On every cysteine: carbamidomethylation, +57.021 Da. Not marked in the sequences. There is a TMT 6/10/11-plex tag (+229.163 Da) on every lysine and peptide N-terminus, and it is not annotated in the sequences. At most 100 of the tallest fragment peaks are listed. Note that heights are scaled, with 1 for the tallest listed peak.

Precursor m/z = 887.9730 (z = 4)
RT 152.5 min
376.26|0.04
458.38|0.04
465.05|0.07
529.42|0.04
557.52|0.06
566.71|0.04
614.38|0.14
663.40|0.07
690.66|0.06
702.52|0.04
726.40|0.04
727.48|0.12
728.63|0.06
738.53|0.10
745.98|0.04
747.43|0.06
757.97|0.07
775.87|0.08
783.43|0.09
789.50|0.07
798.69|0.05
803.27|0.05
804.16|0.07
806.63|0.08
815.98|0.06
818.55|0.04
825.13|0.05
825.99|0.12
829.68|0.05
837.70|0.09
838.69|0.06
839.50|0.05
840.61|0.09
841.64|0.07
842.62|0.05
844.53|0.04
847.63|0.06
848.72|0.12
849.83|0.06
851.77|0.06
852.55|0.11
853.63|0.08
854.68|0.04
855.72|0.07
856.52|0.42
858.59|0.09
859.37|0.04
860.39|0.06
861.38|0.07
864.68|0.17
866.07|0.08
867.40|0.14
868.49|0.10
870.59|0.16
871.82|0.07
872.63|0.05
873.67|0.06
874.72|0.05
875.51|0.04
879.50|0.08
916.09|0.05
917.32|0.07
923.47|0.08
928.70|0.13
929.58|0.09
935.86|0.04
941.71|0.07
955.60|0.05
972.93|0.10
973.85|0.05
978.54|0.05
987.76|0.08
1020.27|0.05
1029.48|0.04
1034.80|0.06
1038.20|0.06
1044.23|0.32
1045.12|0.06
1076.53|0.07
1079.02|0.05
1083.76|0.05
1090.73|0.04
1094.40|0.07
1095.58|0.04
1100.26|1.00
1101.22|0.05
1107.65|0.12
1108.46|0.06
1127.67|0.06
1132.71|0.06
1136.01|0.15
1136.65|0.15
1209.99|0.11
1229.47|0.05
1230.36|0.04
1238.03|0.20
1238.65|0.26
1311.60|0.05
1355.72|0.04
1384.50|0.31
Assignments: y8 = 783.43 | y22^2 = 1136.01 | y23^3 +F = 806.63 | y24^2 +G = 1238.03 | b3 +GGN = 458.38 | b5 +VG = 614.38 | b6 +I = 727.48 | b10 = 1132.71 | b18^2 = 972.93 | y17^2 or b8 = 928.70 | b6+i = 728.63
Candidates, best first:
1) GGNVGINSFGFGGSNVHIILRPNTQPPPAPAPH, probability 99%
Modifications: only the fixed ones
Formula: C157[13C]4H247N46[15N]O44
Explained intensity: 13%
Bond coverage: 8 of 32
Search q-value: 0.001
From protein: Fatty acid synthase (FASN, P49327)
Location: 385-417
Protein's organism: Homo sapiens
Neutral mass: 3547.863 Da

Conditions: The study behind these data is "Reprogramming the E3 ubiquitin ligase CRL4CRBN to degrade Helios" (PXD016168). The origin of the sample is Homo sapiens. Sample conditions: run type: fraction series; strain: Jurkat; material: cells; health: T-cell acute lymphoblastic leukemia cell line; time: 4 hours; tmt channels: vehicle (DMSO) x3, ALV1 1 µM, ALV2 1 µM; fraction: 21. The proteins were cleaved with trypsin. Instrument: Orbitrap Fusion Lumos, CID. Fragment tolerance: 0.5 m/z.